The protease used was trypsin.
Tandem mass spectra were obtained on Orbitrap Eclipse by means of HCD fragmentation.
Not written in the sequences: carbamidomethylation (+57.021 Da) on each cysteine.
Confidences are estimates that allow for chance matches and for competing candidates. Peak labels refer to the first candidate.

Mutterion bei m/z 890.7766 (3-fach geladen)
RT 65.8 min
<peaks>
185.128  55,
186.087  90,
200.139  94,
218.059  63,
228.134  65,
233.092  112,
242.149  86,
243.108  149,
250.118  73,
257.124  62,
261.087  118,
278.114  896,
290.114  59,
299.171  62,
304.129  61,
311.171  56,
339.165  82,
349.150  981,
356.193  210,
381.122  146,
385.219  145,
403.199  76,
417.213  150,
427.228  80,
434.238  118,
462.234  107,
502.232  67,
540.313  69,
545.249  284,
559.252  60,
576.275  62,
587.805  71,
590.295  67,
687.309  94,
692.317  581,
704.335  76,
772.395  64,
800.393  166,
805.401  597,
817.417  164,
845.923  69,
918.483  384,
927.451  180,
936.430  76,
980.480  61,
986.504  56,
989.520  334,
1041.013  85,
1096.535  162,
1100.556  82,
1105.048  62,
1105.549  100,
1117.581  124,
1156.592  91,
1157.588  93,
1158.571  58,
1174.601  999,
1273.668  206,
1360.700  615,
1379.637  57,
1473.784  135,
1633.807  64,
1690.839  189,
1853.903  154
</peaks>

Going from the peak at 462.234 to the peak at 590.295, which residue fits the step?
gap=128.061; residue=glutamine (Q); residue mass=128.059

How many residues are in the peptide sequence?
23 amino acid residues.

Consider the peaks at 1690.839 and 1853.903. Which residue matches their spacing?
Delta = 163.064; match: tyrosine (Y) (residue mass 163.063).

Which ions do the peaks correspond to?
y_3 +HTK 385.219, y_4 +C 545.249, y_5 +F 692.317, y_6 +I 805.401, y_7 +I 918.483, y_8 +A 989.520, y_9 +Q 1117.581, y_10 +G 1174.601, y_10++ 587.805, y_11 +V 1273.668, y_12 +S 1360.700, y_13 +I 1473.784, y_14 +C 1633.807, y_15 +G 1690.839, y_15++ 845.923, y_16 +Y 1853.903, y_16++ 927.451, y_18++ +NI 1041.013, y_19++ +Q 1105.048, b_2 +YN 278.114, b_3 +A 349.150, b_4 +I 462.234, b_5 +Q 590.295, b_6 +N 704.335, b_7 +I 817.417, b_8 +Y 980.480, y_9-NH3 1100.556, y_10-H2O 1156.592, y_19-NH3++ 1096.535, b_2-NH3 261.087, b_6-NH3 687.309, b_7-NH3 800.393, b_12-H2O 1379.637, a_2 250.118, a_4 434.238, int. AI 185.128, int. NA 186.087, int. NI-CO 200.139, int. GC 218.059, int. NI 228.134, int. IQ 242.149, int. QN 243.108, int. GQA 257.124, int. NAI 299.171, int. IQN 356.193, int. YGC 381.122, int. NAIQ 427.228, y_19++ 13C 1105.549, y_10-H2O 13C 1157.588

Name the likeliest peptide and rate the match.
YNAIQNIYGCISVGQAIIFCHTK
How sure: high, 99%